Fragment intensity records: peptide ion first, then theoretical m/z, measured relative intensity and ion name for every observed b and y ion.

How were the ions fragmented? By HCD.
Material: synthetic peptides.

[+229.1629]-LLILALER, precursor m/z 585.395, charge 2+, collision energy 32
175.119	100	y1
304.162	4	y2
343.254	55	b1
417.246	3	y3
456.338	35	b2
488.283	12	y4
569.422	42	b3
601.367	23	y5
682.506	49	b4
714.451	33	y6
753.544	85	b5
827.535	65	y7
866.628	43	b6
995.670	53	b7

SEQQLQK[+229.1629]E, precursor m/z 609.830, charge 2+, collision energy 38
217.082	33	b2
345.140	31	b3
473.199	20	b4
505.318	84	y2
633.377	100	y3
746.461	82	y4
874.520	33	y5

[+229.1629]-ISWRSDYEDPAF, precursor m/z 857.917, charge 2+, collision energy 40
166.086	16	y1
237.123	12	y2
334.176	16	y3
343.254	44	b1
430.286	36	b2
487.766	100	b6++
569.298	7	b7++
616.366	20	b3
633.819	29	b8++
691.333	68	b9++
739.859	3	b10++
772.467	2	b4
859.499	2	b5
974.526	13	b6
1137.589	4	b7
1266.632	4	b8
1381.659	11	b9

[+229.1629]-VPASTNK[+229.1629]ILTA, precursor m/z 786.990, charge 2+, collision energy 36
191.103	1	y2
329.239	100	b1
426.291	2	b2
497.328	4	b3
578.858	19	b7++
584.361	2	b4
622.874	4	y10++
635.400	20	b8++
685.408	1	b5
691.942	18	b9++
742.466	7	b10++
774.529	4	y5
799.451	2	b6
888.572	4	y6
989.619	2	y7
1076.651	5	y8
1147.688	3	y9
1156.709	2	b7
1244.741	51	y10

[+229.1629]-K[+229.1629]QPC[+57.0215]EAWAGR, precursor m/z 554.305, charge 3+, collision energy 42
175.119	73	y1
232.140	17	y2
294.218	50	b1++
303.178	23	y3
358.247	66	b2++
406.773	5	b3++
473.714	3	y8++
486.789	25	b4++
489.257	22	y4
551.310	100	b5++
560.294	50	y5
586.829	87	b6++
587.428	16	b1
679.868	15	b7++
689.337	16	y6
715.387	3	b8++
743.897	12	b9++
849.367	13	y7
946.420	46	y8
1074.479	10	y9
1101.613	2	b5
1172.650	2	b6

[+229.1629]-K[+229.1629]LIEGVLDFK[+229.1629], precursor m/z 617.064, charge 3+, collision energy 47
294.218	75	b1++
350.760	78	b2++
376.276	64	y1
407.302	39	b3++
471.823	65	b4++
500.334	74	b5++
523.344	100	y2
549.868	15	b6++
587.428	50	b1
606.410	6	b7++
638.371	44	y3
663.924	21	b8++
700.512	21	b2
751.455	22	y4
813.596	11	b3
907.545	11	y6
942.639	16	b4
999.660	22	b5
1036.588	6	y7
1098.729	6	b6
1149.672	4	y8
1326.840	6	b8

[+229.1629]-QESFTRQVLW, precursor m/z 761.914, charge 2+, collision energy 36
205.097	42	y1
318.181	28	y2
358.229	59	b1
487.271	55	b2
489.764	77	b6++
553.793	59	b7++
574.303	46	b3
603.327	93	b8++
659.869	100	b9++
701.409	13	y5
721.372	94	b4
802.457	13	y6
822.419	58	b5
949.525	25	y7
978.521	18	b6
1036.557	75	y8
1106.579	6	b7
1165.600	61	y9
1205.648	8	b8
1318.732	8	b9

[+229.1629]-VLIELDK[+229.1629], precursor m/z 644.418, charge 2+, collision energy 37
329.239	87	b1
376.276	100	y1
442.323	75	b2
491.303	24	y2
555.407	39	b3
604.387	34	y3
684.449	46	b4
733.429	46	y4
797.533	15	b5
846.513	36	y5
912.560	38	b6
959.597	53	y6

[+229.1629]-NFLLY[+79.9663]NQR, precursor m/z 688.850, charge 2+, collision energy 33
175.119	87	y1
303.178	18	y2
344.213	89	b1
417.220	13	y3
491.282	80	b2
604.366	91	b3
660.250	22	y4
717.450	100	b4
773.334	39	y5
886.418	41	y6
960.479	29	b5
1033.487	36	y7
1074.522	19	b6
1202.581	28	b7